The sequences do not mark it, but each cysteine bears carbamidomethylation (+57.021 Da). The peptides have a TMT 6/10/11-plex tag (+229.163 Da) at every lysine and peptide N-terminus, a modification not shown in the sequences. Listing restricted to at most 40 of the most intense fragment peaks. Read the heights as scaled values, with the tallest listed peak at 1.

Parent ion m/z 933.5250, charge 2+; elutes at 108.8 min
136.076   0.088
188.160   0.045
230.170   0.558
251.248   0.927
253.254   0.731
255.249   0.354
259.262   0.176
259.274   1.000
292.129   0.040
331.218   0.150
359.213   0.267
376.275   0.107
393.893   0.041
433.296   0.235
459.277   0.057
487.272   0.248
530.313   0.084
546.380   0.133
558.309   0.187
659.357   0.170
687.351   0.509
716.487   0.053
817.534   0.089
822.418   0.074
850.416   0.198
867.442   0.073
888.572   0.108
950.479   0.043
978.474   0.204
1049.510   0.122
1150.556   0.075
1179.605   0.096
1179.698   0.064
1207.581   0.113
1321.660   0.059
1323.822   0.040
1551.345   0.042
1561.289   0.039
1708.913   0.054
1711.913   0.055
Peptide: EQAEYQATGLIGK
Estimated confidence: high, 99%
Modifications: only the fixed ones
Formula: C77[13C]8H138N18[15N]2O26
Calculated monoisotopic mass: 1865.0300 Da
Precursor mass error: +2.9 ppm
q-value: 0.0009
Source protein: Thyroglobulin type-1 domain-containing protein (MGAL_10B089008, A0A8B6C4T2)
Species: Mytilus galloprovincialis
Order not shown by the fragments: none
Assigned peaks:
whole tag: 230.17
b4: 687.35
b1: 359.21
b2: 487.27
y2: 433.30
b6: 978.47
b5: 850.42
b3: 558.31
a4: 659.36
a1: 331.22
y3: 546.38
b7: 1049.51
b9: 1207.58
y7: 888.57
y1: 376.28
y6: 817.53
imm. Y: 136.08
a3: 530.31
b8: 1150.56
a5: 822.42
y9: 1179.70
a2: 459.28
y5: 716.49
a6: 950.48
internal-YQ: 292.13

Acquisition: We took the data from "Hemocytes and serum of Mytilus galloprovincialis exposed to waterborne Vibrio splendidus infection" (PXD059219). In terms of species, the sample is from Mytilus galloprovincialis. Hemolymph pools centrifuged into hemocytes and serum; urea/thiourea/CHAPS lysis, acetone precipitation, TCEP/IAA, trypsin digestion; TMT-10plex labelling (5 control, 5 infected), high-pH reversed-phase fractionation into 8 fractions; nanoLC-MS/MS on LTQ-Orbitrap Elite. Conditions of this sample: run type: fraction series; material: hemocytes; tmt mix: 5 control and 5 Vibrio splendidus infected pools; fraction: high pH fraction 4. Proteins were subjected to digestion with trypsin. Recorded on LTQ Orbitrap Elite.